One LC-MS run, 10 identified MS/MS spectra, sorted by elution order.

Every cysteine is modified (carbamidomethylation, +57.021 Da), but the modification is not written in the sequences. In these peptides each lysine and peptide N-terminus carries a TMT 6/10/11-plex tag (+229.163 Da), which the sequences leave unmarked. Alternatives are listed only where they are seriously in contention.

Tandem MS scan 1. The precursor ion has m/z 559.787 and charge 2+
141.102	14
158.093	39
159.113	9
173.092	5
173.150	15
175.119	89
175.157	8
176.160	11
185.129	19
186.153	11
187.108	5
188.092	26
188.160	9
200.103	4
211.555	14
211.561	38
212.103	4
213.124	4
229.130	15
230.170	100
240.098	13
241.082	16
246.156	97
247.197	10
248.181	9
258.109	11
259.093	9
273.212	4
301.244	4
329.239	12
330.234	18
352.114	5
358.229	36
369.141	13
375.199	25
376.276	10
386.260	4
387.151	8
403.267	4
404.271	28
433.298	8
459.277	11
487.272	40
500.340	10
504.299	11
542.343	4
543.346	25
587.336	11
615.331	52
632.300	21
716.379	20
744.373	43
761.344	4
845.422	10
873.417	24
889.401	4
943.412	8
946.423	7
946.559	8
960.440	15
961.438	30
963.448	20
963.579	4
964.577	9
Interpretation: QEQEEAR (prob. 99%)
What each peak is: 175.119 -> y1 | 246.156 -> y2 | 375.199 -> y3 | 632.300 -> y5 | 761.344 -> y6 | 358.229 -> b1 | 487.272 -> b2 | 615.331 -> b3 | 744.373 -> b4 | 873.417 -> b5 | 158.093 -> y1-NH3 | 229.130 -> y2-NH3 | 330.234 -> a1 | 459.277 -> a2 | 587.336 -> a3 | 716.379 -> a4 | 845.422 -> a5 | 240.098 -> EQ-H2O internal | 241.082 -> EE-H2O internal | 258.109 -> EQ internal | 259.093 -> EE internal | 369.141 -> EQE-H2O internal | 387.151 -> EQE internal | 230.170 -> tag ion

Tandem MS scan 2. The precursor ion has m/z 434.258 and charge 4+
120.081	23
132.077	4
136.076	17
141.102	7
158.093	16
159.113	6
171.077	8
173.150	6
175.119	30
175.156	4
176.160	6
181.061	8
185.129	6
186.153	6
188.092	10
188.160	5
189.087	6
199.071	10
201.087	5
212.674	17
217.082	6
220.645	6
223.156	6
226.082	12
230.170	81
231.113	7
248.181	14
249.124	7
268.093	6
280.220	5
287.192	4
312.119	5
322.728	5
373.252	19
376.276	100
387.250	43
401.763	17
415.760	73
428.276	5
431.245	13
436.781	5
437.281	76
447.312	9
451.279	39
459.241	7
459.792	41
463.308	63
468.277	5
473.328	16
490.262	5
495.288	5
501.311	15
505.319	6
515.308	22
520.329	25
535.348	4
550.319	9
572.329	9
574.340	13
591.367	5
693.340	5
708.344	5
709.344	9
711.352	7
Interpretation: KGEGAQNQSK (prob. 99%)
What each peak is: 376.276 -> y1 | 463.308 -> y2 | 591.367 -> y3 | 322.728 -> b2++ | 387.250 -> b3++ | 415.760 -> b4++ | 451.279 -> b5++ | 515.308 -> b6++ | 572.329 -> b7++ | 574.340 -> y3-NH3 | 230.170 -> tag ion

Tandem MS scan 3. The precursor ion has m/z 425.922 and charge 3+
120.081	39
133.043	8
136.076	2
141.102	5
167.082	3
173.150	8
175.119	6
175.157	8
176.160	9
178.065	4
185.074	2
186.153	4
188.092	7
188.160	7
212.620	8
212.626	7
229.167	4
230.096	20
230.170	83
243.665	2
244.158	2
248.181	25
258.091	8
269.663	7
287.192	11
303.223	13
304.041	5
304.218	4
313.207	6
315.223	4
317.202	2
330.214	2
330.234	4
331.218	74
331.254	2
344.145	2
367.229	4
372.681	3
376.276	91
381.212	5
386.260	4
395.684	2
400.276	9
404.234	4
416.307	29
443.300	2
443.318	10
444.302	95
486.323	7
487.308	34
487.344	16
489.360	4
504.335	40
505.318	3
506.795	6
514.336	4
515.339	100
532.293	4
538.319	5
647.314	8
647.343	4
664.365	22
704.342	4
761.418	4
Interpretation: TIAPCQK (prob. 99%)
What each peak is: 376.276 -> y1 | 504.335 -> y2 | 664.365 -> y3 | 761.418 -> y4 | 381.212 -> y4++ | 331.218 -> b1 | 444.302 -> b2 | 515.339 -> b3 | 486.323 -> y2-H2O | 487.308 -> y2-NH3 | 244.158 -> y2-NH3++ | 647.343 -> y3-NH3 | 303.223 -> a1 | 416.307 -> a2 | 487.344 -> a3 | 230.096 -> PC-CO internal | 258.091 -> PC internal | 133.043 -> imm. C(cam) | 230.170 -> tag ion

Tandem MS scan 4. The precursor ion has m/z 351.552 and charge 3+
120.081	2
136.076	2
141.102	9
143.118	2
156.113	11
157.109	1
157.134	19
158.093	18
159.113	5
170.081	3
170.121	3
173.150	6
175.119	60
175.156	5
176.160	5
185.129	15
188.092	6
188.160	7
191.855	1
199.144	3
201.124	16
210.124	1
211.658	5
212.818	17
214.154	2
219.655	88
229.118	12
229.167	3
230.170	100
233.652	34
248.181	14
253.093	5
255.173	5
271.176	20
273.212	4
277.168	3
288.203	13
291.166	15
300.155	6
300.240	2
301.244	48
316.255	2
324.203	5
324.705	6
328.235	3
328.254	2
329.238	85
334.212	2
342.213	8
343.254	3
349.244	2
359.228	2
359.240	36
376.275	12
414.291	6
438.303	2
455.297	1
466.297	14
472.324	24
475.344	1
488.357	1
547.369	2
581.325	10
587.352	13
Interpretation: VHDLALR (prob. 99%)
What each peak is: 175.119 -> y1 | 288.203 -> y2 | 359.240 -> y3 | 472.324 -> y4 | 587.352 -> y5 | 329.238 -> b1 | 466.297 -> b2 | 233.652 -> b2++ | 581.325 -> b3 | 291.166 -> b3++ | 157.109 -> y1-H2O | 158.093 -> y1-NH3 | 271.176 -> y2-NH3 | 342.213 -> y3-NH3 | 455.297 -> y4-NH3 | 301.244 -> a1 | 438.303 -> a2 | 157.134 -> LA-CO internal | 185.129 -> LA internal | 201.124 -> DL-CO internal | 229.118 -> DL internal | 253.093 -> HD internal | 300.155 -> DLA internal | 230.170 -> tag ion

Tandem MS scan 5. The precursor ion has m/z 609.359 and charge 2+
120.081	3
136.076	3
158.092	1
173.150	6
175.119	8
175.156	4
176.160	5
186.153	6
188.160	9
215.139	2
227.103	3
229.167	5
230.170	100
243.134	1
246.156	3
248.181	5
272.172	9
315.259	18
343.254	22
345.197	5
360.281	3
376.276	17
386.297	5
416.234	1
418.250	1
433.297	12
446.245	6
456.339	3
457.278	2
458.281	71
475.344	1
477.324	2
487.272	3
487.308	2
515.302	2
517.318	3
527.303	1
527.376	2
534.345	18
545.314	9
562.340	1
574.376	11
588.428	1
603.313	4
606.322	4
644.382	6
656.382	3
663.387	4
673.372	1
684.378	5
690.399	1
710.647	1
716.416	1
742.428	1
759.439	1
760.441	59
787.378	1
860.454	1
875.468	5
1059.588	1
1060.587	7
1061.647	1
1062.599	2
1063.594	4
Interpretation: LDPETGK (prob. 99%)
What each peak is: 376.276 -> y1 | 433.297 -> y2 | 534.345 -> y3 | 663.387 -> y4 | 760.441 -> y5 | 875.468 -> y6 | 343.254 -> b1 | 458.281 -> b2 | 684.378 -> b4 | 517.318 -> y3-NH3 | 742.428 -> y5-H2O | 315.259 -> a1 | 656.382 -> a4 | 227.103 -> PE internal | 230.170 -> tag ion

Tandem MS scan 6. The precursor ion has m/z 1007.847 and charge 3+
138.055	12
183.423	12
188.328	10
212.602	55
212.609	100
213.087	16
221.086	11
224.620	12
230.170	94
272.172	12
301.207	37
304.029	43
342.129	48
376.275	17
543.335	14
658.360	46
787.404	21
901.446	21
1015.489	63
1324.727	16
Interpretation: AIEDEGGNPDEIEVTSECNKK (prob. 90%)
What each peak is: 376.275 -> y1 | 1324.727 -> y7 | 301.207 -> b1 | 543.335 -> b3 | 658.360 -> b4 | 787.404 -> b5 | 901.446 -> b7 | 1015.489 -> b8 | 342.129 -> PDE internal | 230.170 -> tag ion

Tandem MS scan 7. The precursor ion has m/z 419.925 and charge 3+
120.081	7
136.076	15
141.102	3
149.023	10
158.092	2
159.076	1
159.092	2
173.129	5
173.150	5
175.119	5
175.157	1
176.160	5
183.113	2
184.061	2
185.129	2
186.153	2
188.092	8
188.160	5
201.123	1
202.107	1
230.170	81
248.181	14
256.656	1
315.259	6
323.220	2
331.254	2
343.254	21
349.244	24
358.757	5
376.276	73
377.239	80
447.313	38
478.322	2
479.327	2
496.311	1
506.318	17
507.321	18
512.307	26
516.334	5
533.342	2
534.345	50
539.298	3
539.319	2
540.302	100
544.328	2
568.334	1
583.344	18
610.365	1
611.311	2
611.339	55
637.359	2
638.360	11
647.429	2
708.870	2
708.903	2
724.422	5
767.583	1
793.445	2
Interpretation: FYALSAK (prob. 99%)
What each peak is: 376.276 -> y1 | 447.313 -> y2 | 534.345 -> y3 | 647.429 -> y4 | 377.239 -> b1 | 540.302 -> b2 | 611.339 -> b3 | 724.422 -> b4 | 516.334 -> y3-H2O | 793.445 -> b5-H2O | 349.244 -> a1 | 512.307 -> a2 | 583.344 -> a3 | 159.076 -> SA internal | 173.129 -> LS-CO internal | 183.113 -> LS-H2O internal | 185.129 -> AL internal | 201.123 -> LS internal | 120.081 -> imm. F | 136.076 -> imm. Y | 230.170 -> tag ion

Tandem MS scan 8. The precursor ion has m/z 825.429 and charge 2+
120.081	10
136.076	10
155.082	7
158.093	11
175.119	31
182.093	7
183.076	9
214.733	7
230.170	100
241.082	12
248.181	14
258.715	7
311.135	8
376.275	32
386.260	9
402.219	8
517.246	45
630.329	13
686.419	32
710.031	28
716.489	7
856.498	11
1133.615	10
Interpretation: GDDILLSPCFQR (prob. 90%)
What each peak is: 175.119 -> y1 | 1133.615 -> y9 | 402.219 -> b2 | 517.246 -> b3 | 630.329 -> b4 | 856.498 -> b6 | 158.093 -> y1-NH3 | 120.081 -> imm. F | 230.170 -> tag ion

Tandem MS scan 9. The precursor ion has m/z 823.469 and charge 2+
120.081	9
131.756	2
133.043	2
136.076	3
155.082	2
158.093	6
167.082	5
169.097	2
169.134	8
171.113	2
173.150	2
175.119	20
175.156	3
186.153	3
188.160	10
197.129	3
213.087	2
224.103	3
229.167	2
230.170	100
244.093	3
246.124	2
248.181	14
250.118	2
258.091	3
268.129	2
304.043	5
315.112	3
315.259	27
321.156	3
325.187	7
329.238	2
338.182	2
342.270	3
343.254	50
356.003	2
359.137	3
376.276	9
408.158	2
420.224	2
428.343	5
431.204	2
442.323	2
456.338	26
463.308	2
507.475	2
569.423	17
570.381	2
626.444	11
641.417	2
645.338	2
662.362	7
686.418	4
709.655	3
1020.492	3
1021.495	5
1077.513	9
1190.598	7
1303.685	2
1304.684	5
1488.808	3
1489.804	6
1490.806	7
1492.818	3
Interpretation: LLLGPCTPVQYR (prob. 99%)
What each peak is: 175.119 -> y1 | 338.182 -> y2 | 662.362 -> y5 | 1020.492 -> y8 | 1077.513 -> y9 | 1190.598 -> y10 | 1303.685 -> y11 | 343.254 -> b1 | 456.338 -> b2 | 569.423 -> b3 | 626.444 -> b4 | 158.093 -> y1-NH3 | 321.156 -> y2-NH3 | 645.338 -> y5-NH3 | 315.259 -> a1 | 428.343 -> a2 | 155.082 -> GP internal | 169.134 -> PV-CO internal | 171.113 -> LG internal | 197.129 -> PV internal | 258.091 -> PC internal | 315.112 -> GPC internal | 325.187 -> PVQ internal | 359.137 -> PCT internal | 133.043 -> imm. C(cam) | 136.076 -> imm. Y | 230.170 -> tag ion

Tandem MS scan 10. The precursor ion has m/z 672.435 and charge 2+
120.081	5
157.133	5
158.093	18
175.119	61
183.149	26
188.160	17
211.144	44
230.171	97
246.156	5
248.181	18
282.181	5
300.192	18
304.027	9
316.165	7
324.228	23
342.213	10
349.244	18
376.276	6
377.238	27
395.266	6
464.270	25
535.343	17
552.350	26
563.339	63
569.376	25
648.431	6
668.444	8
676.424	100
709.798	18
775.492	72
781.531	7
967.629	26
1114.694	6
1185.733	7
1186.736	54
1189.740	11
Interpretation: FSVLVPLLAR (prob. 99%)
What each peak is: 175.119 -> y1 | 246.156 -> y2 | 569.376 -> y5 | 668.444 -> y6 | 781.531 -> y7 | 967.629 -> y9 | 377.238 -> b1 | 464.270 -> b2 | 563.339 -> b3 | 676.424 -> b4 | 775.492 -> b5 | 158.093 -> y1-NH3 | 342.213 -> y3-NH3 | 552.350 -> y5-NH3 | 349.244 -> a1 | 535.343 -> a3 | 648.431 -> a4 | 183.149 -> PL-CO internal | 211.144 -> PL internal | 282.181 -> SVL-H2O internal | 300.192 -> SVL internal | 324.228 -> PLL internal | 395.266 -> PLLA internal | 120.081 -> imm. F | 230.171 -> tag ion

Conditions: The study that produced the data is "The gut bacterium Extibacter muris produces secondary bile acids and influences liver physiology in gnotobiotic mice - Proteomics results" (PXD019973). The sample comes from Mus musculus. Mice were colonized from birth with the minimal microbiota Oligo-MM with or without Extibacter muris and fed a low-fat or high-fat diet for eight weeks. Liver proteomes were measured by TMT-labelled untargeted proteomics to assess the effect of E. muris colonization. Liver lysed in urea/CHAPS buffer, desalted, TMT-10-plex labelled; nano-UPLC (C18, 150 min gradient) on Q Exactive HF; search against mouse UniProt in ProteomeDiscoverer 2.2. The sample: material: liver. Protease for the digest: trypsin. MS used: Q Exactive HF.